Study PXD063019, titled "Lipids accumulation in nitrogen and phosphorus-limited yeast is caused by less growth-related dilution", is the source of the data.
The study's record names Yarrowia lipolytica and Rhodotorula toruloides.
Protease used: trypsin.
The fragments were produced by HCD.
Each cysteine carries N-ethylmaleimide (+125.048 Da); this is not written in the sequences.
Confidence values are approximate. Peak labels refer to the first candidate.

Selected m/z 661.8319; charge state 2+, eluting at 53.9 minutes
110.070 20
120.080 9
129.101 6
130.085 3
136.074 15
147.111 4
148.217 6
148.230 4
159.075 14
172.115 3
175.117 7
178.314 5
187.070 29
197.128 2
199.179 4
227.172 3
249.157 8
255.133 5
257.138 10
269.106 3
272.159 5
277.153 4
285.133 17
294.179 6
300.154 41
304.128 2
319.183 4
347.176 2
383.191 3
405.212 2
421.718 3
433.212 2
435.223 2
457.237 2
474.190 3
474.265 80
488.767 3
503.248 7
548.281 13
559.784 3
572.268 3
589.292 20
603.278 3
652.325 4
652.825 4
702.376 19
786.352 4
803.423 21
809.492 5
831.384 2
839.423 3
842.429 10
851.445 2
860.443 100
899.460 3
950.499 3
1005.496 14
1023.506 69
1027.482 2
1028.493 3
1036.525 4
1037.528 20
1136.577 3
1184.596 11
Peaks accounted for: 175.12: y1 +R, 474.27: y4 +PTT, 589.29: y5 +D, 702.38: y6 +L, 803.42: y7 +T, 860.44: y8 +G, 1023.51: y9 +Y, 187.07: b2 +DA, 300.15: b3 +L, 457.24: y4-NH3, 572.27: y5-NH3, 842.43: y8-H2O, 421.72: y8-H2O^2, 1005.50: y9-H2O, 503.25: y9-H2O^2, 603.28: b6-H2O, 831.38: b8-H2O, 159.08: a2, 272.16: a3, 652.83: precursor-H2O^2, 249.16: int(LY-CO), 277.15: int(LY), 405.21: int(ALYG), 435.22: int(LYGT), 136.07: imm(Y)
Shortlist:
1. DALYGTLDPTTR (prob. 99%)
Elemental formula: C57H91N15O21 | Bond coverage: 8 of 11 | Observed mass: 1321.649 Da | Order taken from the database: D1-A2, P9-T11